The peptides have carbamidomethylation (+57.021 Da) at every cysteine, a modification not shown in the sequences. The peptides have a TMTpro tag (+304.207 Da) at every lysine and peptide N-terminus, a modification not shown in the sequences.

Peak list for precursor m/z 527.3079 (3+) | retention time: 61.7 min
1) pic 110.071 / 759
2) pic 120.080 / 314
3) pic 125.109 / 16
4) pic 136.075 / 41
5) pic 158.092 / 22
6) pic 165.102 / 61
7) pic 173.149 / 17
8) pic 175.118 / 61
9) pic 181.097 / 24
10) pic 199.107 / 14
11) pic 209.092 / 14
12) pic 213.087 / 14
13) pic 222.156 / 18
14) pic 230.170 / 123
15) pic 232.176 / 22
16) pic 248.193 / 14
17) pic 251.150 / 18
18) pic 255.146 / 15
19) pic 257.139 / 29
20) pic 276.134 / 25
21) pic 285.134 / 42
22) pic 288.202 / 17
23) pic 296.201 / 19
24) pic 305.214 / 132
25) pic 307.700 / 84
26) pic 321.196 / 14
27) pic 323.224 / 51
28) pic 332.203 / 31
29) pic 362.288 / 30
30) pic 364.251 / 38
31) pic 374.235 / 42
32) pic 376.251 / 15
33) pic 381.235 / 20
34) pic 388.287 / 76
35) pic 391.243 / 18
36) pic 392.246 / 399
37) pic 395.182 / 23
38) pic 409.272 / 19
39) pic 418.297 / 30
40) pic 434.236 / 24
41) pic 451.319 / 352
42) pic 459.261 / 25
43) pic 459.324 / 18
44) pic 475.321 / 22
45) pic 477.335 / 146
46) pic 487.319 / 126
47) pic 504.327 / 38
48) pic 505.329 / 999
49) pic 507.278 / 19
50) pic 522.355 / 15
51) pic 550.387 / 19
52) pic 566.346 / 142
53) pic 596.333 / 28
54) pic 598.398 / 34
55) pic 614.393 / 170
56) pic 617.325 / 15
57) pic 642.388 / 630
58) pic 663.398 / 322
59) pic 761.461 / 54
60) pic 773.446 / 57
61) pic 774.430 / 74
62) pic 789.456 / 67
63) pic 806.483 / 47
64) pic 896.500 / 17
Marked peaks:
110.071  imm. H
120.080  imm. F
213.087  PD internal
251.150  LH internal
257.139  HF-28 internal
276.134  FQ internal
285.134  HF internal
305.214  cleaved tag
332.203  y3(2+)
364.251  a1
392.246  b1
451.319  y1
459.261  b5(2+)
477.335  a2
487.319  b2-18
505.329  b2
566.346  y2
614.393  a3
642.388  b3
663.398  y3
761.461  a4
773.446  y4-18
774.430  y4-17
789.456  b4
Hits:
  SLHFQPDK [0.99]
Modifications: only the fixed ones | Formula: C60[13C]14H116N14[15N]4O19 | Backbone bonds with an ion: 7 of 7 | Observed mass: 1578.902 Da | Residues the ladder does not order: none

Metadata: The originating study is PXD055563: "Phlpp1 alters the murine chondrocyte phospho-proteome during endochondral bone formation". Species sampled: Mus musculus. Digestion enzyme: trypsin. Instrument for these spectra: Orbitrap Fusion Lumos.